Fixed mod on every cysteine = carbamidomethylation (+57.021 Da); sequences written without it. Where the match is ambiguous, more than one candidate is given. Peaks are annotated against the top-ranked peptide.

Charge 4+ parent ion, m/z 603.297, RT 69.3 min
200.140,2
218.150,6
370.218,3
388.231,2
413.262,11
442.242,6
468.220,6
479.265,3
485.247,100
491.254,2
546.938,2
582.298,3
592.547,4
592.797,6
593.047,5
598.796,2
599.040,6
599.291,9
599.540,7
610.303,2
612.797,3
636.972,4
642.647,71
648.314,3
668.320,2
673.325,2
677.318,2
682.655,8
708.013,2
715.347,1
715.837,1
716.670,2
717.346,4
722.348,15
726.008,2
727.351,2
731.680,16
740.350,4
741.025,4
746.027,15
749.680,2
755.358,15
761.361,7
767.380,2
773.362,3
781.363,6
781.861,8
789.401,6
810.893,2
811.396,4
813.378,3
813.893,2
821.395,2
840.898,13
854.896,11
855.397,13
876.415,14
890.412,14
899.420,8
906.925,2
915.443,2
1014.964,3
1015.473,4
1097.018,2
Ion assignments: 200.140 [y2-18]; 218.150 [y2]; 370.218 [b3]; 468.220 [b4-17]; 479.265 [y5]; 485.247 [b4]; 491.254 [b8^2]; 582.298 [b5]; 598.796 [precursor-18^4]; 599.040 [precursor-17^4]; 599.291 [precursor-17^4 M+1]; 599.540 [precursor-17^4 M+2]; 610.303 [y6]; 612.797 [b10^2]; 642.647 [y16^3]; 648.314 [b11^2]; 682.655 [b17^3]; 731.680 [b18^3]; 740.350 [int. PWGRNE]; 755.358 [b19^3]; 773.362 [y7]; 810.893 [b13-17^2]; 811.396 [b13-17^2 M+1]; 813.378 [y14-17^2]; 1014.964 [b17-17^2]; 1015.473 [b17-17^2 M+1]; 1097.018 [b18^2]
What it could be:
1) [+43.0058]-GLRDPWGRNEAWRYMGGFAK (prob. 99%)
Mods: carbamylation on the N-terminus; Formula: C108H156N34O28S; Taxon: Homo sapiens; Neutral mass: 2409.159 Da; Order not fixed by the main ion series: G1-R3, W6-R8, N9-E10, W12-R13

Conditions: Sample origin: Homo sapiens. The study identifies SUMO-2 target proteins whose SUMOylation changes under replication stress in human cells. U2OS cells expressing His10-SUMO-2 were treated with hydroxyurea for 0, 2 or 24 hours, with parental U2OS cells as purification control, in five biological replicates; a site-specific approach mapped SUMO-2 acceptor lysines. Conditions of this sample: strain: U2OS; treatment: hydroxyurea; time: 24 h; extract: His10-SUMO-2 conjugate purification (denaturing). The sample was digested using trypsin. Ion dissociation was performed by HCD.